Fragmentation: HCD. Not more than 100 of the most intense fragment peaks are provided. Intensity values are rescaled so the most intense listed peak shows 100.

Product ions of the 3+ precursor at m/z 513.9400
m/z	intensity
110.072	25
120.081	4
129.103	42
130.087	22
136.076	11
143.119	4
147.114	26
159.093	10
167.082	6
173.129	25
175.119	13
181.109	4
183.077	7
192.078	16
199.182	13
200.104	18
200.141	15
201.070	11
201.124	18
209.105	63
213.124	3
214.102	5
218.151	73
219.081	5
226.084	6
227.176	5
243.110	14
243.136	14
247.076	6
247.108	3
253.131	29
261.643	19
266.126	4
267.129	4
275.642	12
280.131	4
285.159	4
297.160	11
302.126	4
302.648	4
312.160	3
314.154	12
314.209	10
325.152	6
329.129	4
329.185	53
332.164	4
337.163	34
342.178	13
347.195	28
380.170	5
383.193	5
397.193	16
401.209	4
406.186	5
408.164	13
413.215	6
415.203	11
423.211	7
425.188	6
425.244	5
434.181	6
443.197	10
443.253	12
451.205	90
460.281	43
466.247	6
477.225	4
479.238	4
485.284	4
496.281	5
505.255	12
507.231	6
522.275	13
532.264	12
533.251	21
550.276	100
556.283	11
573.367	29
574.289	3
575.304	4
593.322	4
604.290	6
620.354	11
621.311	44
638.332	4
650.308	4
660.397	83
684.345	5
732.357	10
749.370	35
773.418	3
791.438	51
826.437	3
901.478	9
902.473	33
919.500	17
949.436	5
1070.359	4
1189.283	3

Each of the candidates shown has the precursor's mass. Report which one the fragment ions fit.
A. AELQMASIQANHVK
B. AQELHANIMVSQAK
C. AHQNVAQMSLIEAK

AHQNVAQMSLIEAK, labeled C.

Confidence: 99%
Explained peaks:
- b(5), 550.28
- b(4), 451.21
- y(6), 660.40
- y(2), 218.15
- b(2), 209.11
- y(3)-H2O, 329.19
- y(7), 791.44
- b(6), 621.31
- y(4), 460.28
- y(1)-H2O, 129.10
- b(7), 749.37
- b(3), 337.16
- y(8)-NH3, 902.47
- y(5), 573.37
- y(3), 347.20
- y(1), 147.11
- imm H, 110.07
- y(1)-NH3, 130.09
- b(5)-NH3, 533.25
- y(2)-NH3, 201.12
- internal AQ, 200.10
- y(8), 919.50
- y(2)-H2O, 200.14
- internal IE, 243.14
- internal QN, 243.11
- internal QNV, 342.18
- internal LI-CO, 199.18
- y(4)-NH3, 443.25
- b(5)-H2O, 532.26
- b(5)++, 275.64
- internal MSL-H2O, 314.15
- internal MS-H2O, 201.07
- internal SLI, 314.21
- y(8)-H2O, 901.48
- a(4), 423.21
- b(6)-NH3, 604.29
- b(4)-NH3, 434.18
- internal QNVA, 413.22
- internal MS, 219.08
- b(9)-H2O, 949.44
- internal HQN, 380.17
- internal LI, 227.18
- a(2), 181.11
- internal MSL, 332.16
- internal HQNV, 479.24
- b(5)-NH3++, 267.13
- y(11)-H2O++, 593.32
- internal NVA, 285.16
- b(6)-NH3++, 302.65
- internal HQ, 266.13